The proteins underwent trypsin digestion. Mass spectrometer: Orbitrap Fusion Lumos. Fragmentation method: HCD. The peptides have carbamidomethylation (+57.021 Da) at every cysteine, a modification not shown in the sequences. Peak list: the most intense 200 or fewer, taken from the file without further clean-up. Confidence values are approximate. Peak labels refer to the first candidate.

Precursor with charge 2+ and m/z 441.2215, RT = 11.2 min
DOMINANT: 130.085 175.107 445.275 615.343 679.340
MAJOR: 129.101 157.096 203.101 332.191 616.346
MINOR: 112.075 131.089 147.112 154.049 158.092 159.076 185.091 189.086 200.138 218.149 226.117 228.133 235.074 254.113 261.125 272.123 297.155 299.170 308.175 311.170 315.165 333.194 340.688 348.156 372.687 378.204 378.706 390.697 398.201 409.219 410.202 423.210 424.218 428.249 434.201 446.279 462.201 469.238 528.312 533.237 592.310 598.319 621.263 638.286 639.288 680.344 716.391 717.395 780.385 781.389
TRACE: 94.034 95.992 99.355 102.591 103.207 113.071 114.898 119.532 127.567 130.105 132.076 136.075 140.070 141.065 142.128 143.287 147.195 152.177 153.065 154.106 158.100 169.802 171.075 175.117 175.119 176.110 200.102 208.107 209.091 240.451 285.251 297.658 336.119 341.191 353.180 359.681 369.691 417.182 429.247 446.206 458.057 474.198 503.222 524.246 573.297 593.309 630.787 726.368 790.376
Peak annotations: 129.101 is y1-H2O, 130.085 is y1-NH3, 130.105 is y1-H2O M+1, 131.089 is y1-NH3 M+1, 147.112 is y1, 171.075 is int(TS-H2O), 175.107 is a2, 176.110 is a2 M+1, 185.091 is b2-H2O, 189.086 is int(TS), 200.138 is y2-H2O, 203.101 is b2, 218.149 is y2, 228.133 is int(LN), 235.074 is int(SM[Oxidation]), 261.125 is int(M[Oxidation]L), 272.123 is b3-H2O, 299.170 is int(LNA), 315.165 is y3-NH3, 332.191 is y3, 333.194 is y3 M+1, 336.119 is int(TSM[Oxidation]), 348.156 is int(SM[Oxidation]L), 390.697 is y7^2+, 409.219 is prec-CH4SO^2+, 428.249 is y4-NH3, 445.275 is y4, 446.206 is int(M[Oxidation]LNA), 446.279 is y4 M+1, 462.201 is int(SM[Oxidation]LN), 528.312 is y5-CH4SO, 592.310 is y5, 593.309 is y5 M+1, 615.343 is y6-CH4SO, 616.346 is y6-CH4SO M+1, 679.340 is y6, 680.344 is y6 M+1, 716.391 is y7-CH4SO, 717.395 is y7-CH4SO M+1, 780.385 is y7, 781.389 is y7 M+1
Candidate peptides:
1. TTSM[Oxidation]LNAK - 0.99
Modified residues: oxidation on M4; Elemental formula: C35H64N10O14S; Calculated mass: 880.4324 Da; Error: -4.5 ppm; Matched intensity: 70%; Observed mass: 880.428 Da; Order taken from the database: none